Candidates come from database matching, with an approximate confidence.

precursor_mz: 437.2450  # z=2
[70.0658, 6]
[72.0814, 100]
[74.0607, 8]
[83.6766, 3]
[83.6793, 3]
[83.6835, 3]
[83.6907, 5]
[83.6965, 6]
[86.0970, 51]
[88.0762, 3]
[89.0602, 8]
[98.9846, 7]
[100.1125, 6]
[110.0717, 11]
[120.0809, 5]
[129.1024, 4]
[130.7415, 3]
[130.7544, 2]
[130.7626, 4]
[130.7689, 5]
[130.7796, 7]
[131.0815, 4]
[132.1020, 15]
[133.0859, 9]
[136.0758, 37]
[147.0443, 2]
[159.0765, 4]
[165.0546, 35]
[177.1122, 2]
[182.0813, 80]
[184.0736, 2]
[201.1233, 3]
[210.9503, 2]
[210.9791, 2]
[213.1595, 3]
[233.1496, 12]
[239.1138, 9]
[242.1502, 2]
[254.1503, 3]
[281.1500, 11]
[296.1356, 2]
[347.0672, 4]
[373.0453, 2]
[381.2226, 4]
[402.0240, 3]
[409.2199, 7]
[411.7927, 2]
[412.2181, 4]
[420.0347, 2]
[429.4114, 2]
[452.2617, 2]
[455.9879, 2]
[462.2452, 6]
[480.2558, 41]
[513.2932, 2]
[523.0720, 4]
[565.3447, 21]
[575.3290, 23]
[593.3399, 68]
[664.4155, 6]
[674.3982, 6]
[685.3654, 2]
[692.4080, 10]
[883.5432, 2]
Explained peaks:
182.0813	y1
281.1500	y2
239.1138	b2
296.1356	b3
409.2199	b4
480.2558	b5
593.3399	b6
692.4080	b7
462.2452	b5-H2O
575.3290	b6-H2O
674.3982	b7-H2O
381.2226	a4
452.2617	a5
565.3447	a6
664.4155	a7
131.0815	int TG-CO
159.0765	int TG
213.1595	int LV
242.1502	int GLA
72.0814	imm. V
74.0607	imm. T
86.0970	imm. L/I
110.0717	imm. H
136.0758	imm. Y
First choice: HTGLALVY
Match probability: 0.99
PTMs: none
Formula: C41H64N10O11
Calculated monoisotopic mass: 872.4756 Da
Error: -0.2 ppm
Share of listed intensity explained: 72%
Cleavages seen: 6 of 7
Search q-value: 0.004
Precursor neutral mass: 872.475 Da
Order not fixed by the main ion series: H1-T2

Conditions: Taxonomy: Homo sapiens. Experimental condition: material: lung tumor tissue; clinical group: non-small cell lung carcinoma; extract: MHC class I immunoprecipitation (W6/32), eluted peptides. Proteolytic digestion was not part of the sample preparation. Instrument | orbitrap.